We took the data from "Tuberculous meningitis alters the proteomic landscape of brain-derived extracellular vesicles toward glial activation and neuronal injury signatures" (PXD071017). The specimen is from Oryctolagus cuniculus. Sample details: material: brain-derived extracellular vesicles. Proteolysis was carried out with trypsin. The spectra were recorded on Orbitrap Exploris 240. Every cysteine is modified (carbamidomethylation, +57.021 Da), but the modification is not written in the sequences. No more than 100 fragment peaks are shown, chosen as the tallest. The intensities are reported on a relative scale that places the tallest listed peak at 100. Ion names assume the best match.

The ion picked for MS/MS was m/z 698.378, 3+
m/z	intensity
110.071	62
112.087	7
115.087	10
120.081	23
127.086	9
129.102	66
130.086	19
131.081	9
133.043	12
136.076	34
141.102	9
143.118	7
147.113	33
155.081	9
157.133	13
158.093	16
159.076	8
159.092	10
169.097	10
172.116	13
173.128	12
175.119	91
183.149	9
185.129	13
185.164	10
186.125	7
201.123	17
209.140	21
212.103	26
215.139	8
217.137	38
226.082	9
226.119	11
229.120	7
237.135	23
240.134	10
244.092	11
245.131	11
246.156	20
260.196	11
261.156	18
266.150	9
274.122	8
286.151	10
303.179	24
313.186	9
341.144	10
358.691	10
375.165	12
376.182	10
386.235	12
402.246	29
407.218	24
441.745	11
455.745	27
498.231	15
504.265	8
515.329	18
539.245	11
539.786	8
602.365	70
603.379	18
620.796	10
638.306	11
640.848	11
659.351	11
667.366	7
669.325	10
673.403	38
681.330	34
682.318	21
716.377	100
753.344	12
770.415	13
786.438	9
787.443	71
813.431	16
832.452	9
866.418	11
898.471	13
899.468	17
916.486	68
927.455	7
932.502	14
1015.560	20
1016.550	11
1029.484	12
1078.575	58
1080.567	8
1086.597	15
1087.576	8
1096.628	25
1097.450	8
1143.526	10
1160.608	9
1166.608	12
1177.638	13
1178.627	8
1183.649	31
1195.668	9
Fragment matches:
y1 175.119
y2 246.156
y3 303.179
y4 402.246
y5 515.329
y6 602.365
y7 673.403
y8 787.443
y9 916.486
y10 1015.560
y11 1086.597
y12 1183.649
y13²⁺ 640.848
b2 186.125
b4 386.235
b6 659.351
b7 716.377
b7²⁺ 358.691
b8 813.431
b8²⁺ 407.218
b9²⁺ 455.745
b10²⁺ 504.265
b11 1078.575
b11²⁺ 539.786
b12 1177.638
y1-NH3 158.093
y3-NH3 286.151
y8-NH3 770.415
y9-H2O 898.471
y9-NH3 899.468
y12-NH3 1166.608
b2-NH3 169.097
b12-NH3 1160.608
internal GP-CO 127.086
internal GT-CO 131.081
internal GP 155.081
internal GT 159.076
internal TV-CO 173.128
internal TV 201.123
internal EN-H2O 226.082
internal VE 229.120
internal EN 244.092
internal PPA 266.150
internal LC 274.122
Imm-R-NH3 112.087
Imm-C(cam) 133.043
Candidate peptides:
* KGTVLCGPPPAVENASLVGAR	99%
Modified residues: only the fixed ones | Formula: C90H153N27O28S | Matched intensity: 54% | Source protein: Neurocan (NCAN, G1U0U6) | Residues: 1066-1086 | Residues whose order the peaks leave open: K1-G2, T3-V4, L5-C6